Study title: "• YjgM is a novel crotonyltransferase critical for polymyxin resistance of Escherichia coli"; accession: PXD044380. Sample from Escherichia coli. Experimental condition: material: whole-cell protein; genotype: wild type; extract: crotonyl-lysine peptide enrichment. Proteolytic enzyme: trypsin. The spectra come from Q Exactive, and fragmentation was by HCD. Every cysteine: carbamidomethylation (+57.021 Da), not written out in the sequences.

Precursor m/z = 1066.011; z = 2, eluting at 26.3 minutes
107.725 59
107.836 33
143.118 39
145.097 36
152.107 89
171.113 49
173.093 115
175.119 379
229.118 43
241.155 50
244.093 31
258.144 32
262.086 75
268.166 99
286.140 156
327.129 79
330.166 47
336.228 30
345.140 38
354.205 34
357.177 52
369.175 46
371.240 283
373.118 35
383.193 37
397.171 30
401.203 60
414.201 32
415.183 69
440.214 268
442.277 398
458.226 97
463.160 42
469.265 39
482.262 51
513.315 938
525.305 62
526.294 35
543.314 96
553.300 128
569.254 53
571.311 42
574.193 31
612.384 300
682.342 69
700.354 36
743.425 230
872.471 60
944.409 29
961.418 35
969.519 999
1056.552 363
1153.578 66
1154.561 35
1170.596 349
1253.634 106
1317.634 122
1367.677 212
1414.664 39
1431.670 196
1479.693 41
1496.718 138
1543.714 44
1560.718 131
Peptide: ATIDGLENM(ox)NSPEMVAAK(cr)R
Confidence: confident
Mods: oxidation on M9 and crotonylation on K18 | Formula: C88H147N25O32S2 | Intensity explained: 87% | Cleavages seen: 16 of 18 | Protein: Small ribosomal subunit protein uS5 (rpsE, P0A7W3) | Species: Escherichia coli | Neutral mass: 2130.007 Da | Order not fixed by the main ion series: A1-T2, I3-D4
Labelled peaks: int GL-CO (143.118), a2 (145.097), int GL (171.113), b2 (173.093), y1 (175.119), int ID (229.118), int EN (244.093), int NM(ox) (262.086), b3-H2O (268.166), int IDG (286.140), int TID (330.166), int LEN (357.177), y2 (371.240), b4-H2O (383.193), b4 (401.203), int GLEN (414.201), int DGLE (415.183), b5-H2O (440.214), y3 (442.277), b5 (458.226), int NM(ox)NS (463.160), y4 (513.315), a6 (543.314), b6-H2O (553.300), b6 (571.311), y5 (612.384), b7-H2O (682.342), b7 (700.354), y6 (743.425), y7 (872.471), b9-NH3 (944.409), y8 (969.519), y9 (1056.552), y10-NH3 (1153.578), y10 (1170.596), y11-CH4SO (1253.634), y11 (1317.634), y12-CH4SO (1367.677), y12 (1431.670), y13-CH4SO (1496.718), y13 (1560.718)